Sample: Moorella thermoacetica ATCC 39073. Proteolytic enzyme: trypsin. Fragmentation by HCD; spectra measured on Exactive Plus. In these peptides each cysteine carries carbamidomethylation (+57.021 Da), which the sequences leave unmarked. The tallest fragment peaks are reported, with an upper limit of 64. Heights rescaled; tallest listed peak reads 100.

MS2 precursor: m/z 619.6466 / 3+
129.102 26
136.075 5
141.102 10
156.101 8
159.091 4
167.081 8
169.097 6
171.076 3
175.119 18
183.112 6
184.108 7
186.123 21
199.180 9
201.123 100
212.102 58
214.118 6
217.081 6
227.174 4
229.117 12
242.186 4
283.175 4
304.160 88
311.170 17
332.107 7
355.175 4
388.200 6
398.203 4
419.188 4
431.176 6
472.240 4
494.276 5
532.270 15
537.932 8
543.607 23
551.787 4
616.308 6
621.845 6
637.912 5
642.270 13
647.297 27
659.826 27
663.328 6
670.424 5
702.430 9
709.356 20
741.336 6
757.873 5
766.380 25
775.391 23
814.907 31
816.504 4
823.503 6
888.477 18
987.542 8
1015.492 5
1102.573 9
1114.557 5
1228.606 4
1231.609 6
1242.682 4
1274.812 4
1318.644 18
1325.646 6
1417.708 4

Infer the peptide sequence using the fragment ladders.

Taking the precursor at m/z 619.6466 with its charge of 3+, we get a neutral mass of 1855.918 Da.

y series from the C-terminal end, starting value H2O + H+ (19.018):
y1 175.119: +156.101 = R
y2 304.160: +129.041 = E
y3 419.188: +115.028 = D
y4 532.270: +113.082 = L/I
y5 647.297: +115.027 = D
y6 775.391: +128.094 = K
y7 888.477: +113.086 = L/I
y8 987.542: +99.065 = V
y9 1102.573: +115.031 = D
y10 1231.609: +129.036 = E
y11 1318.644: +87.035 = S
y12 1417.708: +99.064 = V
Last y ion to MH+: 439.22 = an unresolved gap

b series from the N-terminal end, starting value H+ (1.007):
b2 229.117: +228.110 = possibly D + L/I, or E + V, or M + P
b 1325.646: +1096.529 = an unresolved gap

The complement of y 1417.708 lies 211.11 from b 229.117: possibly N + P

The steps fix [228.110 Da][211.11 Da]VSEDVLKDLDER, where a mass stands for residues that they leave open. L is written for L/I.

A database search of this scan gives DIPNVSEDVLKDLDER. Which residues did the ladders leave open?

228.110: DI, 228.111 by calculation
211.11: PN, 211.096 by calculation
Whole peptide: calculated 1855.916 Da, measured 1855.918.

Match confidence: 99%
Marked peaks: 201.123 a2 | 304.160 y2 | 212.102 internal PN | 814.907 y14^2 | 647.297 y5 | 659.826 y11^2 | 766.380 y13^2 | 775.391 y6 | 543.607 y14^3 | 186.123 internal NV-CO | 709.356 y12^2 | 1318.644 y11 | 888.477 y7 | 175.119 y1 | 311.170 internal PNV | 532.270 y4 | 642.270 internal PNVSED | 229.117 b2 | 1102.573 y9 | 987.542 y8 | 184.108 internal PN-CO | 332.107 internal SED | 431.176 internal VSED | 1325.646 b12 | 214.118 internal NV | 663.328 b12^2 | 388.200 y6^2 | 217.081 internal SE | 1231.609 y10 | 616.308 y10^2 | 494.276 y8^2 | 757.873 y13-NH3^2 | 242.186 internal LK | 472.240 internal KDLD | 419.188 y3 | 1417.708 y12 | 551.787 y9^2 | 398.203 internal PNVS